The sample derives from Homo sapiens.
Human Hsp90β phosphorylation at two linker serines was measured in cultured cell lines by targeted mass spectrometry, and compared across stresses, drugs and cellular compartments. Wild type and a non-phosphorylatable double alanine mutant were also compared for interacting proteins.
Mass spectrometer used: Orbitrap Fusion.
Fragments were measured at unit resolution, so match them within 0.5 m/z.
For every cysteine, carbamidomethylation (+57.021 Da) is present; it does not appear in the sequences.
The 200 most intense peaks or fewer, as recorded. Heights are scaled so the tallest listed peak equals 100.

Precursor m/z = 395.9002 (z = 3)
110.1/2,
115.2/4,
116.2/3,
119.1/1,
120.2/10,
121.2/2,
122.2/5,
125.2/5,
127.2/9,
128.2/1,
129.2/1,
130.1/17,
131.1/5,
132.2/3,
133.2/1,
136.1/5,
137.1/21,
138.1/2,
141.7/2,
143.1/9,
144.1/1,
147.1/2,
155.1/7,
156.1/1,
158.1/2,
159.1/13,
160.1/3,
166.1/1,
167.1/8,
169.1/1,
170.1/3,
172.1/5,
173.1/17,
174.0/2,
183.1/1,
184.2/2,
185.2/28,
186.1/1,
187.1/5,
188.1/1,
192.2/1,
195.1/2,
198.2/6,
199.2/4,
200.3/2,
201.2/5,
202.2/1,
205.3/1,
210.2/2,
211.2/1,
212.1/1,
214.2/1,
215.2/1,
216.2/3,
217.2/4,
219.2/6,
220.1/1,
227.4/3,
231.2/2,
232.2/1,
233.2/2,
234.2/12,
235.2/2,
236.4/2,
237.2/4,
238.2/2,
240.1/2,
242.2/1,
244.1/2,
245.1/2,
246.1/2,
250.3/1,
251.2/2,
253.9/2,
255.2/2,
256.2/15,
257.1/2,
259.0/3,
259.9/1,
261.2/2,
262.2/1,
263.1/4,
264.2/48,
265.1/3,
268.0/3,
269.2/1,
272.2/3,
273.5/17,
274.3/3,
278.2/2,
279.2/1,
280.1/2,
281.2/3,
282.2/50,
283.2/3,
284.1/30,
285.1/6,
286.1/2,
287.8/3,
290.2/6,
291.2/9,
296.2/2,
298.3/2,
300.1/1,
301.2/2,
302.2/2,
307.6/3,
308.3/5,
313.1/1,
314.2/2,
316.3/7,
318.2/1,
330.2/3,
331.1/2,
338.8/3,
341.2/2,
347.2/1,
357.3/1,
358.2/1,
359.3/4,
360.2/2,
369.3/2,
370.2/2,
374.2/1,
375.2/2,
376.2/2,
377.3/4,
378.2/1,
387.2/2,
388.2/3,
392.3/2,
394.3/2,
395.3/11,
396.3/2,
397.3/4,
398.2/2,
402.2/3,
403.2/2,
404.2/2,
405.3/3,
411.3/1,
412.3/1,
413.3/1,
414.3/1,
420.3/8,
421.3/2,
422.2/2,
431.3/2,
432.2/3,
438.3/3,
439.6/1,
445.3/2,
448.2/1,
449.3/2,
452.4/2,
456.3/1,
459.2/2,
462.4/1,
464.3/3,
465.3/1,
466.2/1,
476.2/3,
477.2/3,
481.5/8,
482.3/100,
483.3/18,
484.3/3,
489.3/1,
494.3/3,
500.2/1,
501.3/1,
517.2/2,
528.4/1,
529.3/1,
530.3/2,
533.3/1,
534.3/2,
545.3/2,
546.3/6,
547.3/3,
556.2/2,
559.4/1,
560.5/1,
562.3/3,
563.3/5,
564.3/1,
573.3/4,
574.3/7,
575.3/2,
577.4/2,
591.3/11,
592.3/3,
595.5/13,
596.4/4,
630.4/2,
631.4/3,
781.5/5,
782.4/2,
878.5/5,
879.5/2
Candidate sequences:
1. GNK[Label:13C(6)15N(2)]PWISLPR[Label:13C(6)15N(4)]	confident
Mods: a heavy SILAC label on K3 and a heavy SILAC label on R10
Calculated mass: 1184.6785 Da
Cleavages seen: 7 of 9
Order taken from the database: G1-N2, S7-L8
Fragment annotation: 159.1 is imm W, 167.1 is y1-H2O, 172.1 is b2, 185.2 is y1, 264.2 is y2-H2O, 282.2 is y2, 291.2 is b3-NH3, 308.3 is b3, 405.3 is b4, 464.3 is y4-H2O, 465.3 is y4-H2O isotope, 482.3 is y4, 483.3 is y4 isotope, 591.3 is b5, 592.3 is b5 isotope, 595.5 is y5, 596.4 is y5 isotope, 781.5 is y6, 782.4 is y6 isotope, 878.5 is y7, 879.5 is y7 isotope